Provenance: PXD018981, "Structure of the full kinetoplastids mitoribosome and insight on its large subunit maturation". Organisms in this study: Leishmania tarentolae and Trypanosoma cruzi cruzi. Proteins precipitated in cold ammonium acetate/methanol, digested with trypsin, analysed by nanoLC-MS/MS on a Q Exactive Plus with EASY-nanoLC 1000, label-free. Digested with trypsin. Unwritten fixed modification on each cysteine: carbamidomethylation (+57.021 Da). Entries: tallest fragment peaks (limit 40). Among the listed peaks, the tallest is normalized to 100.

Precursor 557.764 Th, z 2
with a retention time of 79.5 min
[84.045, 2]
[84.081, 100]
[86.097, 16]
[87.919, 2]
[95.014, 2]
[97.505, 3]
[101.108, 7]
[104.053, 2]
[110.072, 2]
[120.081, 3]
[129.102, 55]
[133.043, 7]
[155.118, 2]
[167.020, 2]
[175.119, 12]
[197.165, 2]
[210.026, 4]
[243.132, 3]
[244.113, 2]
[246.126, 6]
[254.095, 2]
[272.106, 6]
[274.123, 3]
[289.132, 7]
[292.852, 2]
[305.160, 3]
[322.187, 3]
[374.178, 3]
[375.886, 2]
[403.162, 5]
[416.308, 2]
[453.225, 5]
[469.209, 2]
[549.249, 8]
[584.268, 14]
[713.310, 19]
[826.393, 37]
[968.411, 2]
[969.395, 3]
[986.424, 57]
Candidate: KCLEMMFR
Certainty: near certain
Formula: C47H79N13O12S3; Calculated mass: 1113.5133 Da; Matched intensity: 79%; Bond coverage: 7 of 7; Neutral mass: 1113.513 Da; Stretches of unproven order: none
Peaks accounted for:
[84.045, 2] Imm-E-H2O
[84.081, 100] Imm-K-NH3
[86.097, 16] Imm-L/I
[87.919, 2] unknown
[95.014, 2] unknown
[97.505, 3] unknown
[101.108, 7] a1+
[104.053, 2] Imm-M
[110.072, 2] unknown
[120.081, 3] Imm-F
[129.102, 55] unknown
[133.043, 7] Imm-C(cam)
[155.118, 2] unknown
[167.020, 2] unknown
[175.119, 12] y1+
[197.165, 2] unknown
[210.026, 4] unknown
[243.132, 3] int. LE
[244.113, 2] unknown
[246.126, 6] int. CL-CO
[254.095, 2] unknown
[272.106, 6] b2-NH3+
[274.123, 3] int. CL
[289.132, 7] b2+
[292.852, 2] unknown
[305.160, 3] y2-NH3+
[322.187, 3] y2+
[374.178, 3] unknown
[375.886, 2] unknown
[403.162, 5] int. CLE
[416.308, 2] unknown
[453.225, 5] y3+
[469.209, 2] unknown
[549.249, 8] precursor-NH3++
[584.268, 14] y4+
[713.310, 19] y5+
[826.393, 37] y6+
[968.411, 2] y7-H2O+
[969.395, 3] y7-NH3+
[986.424, 57] y7+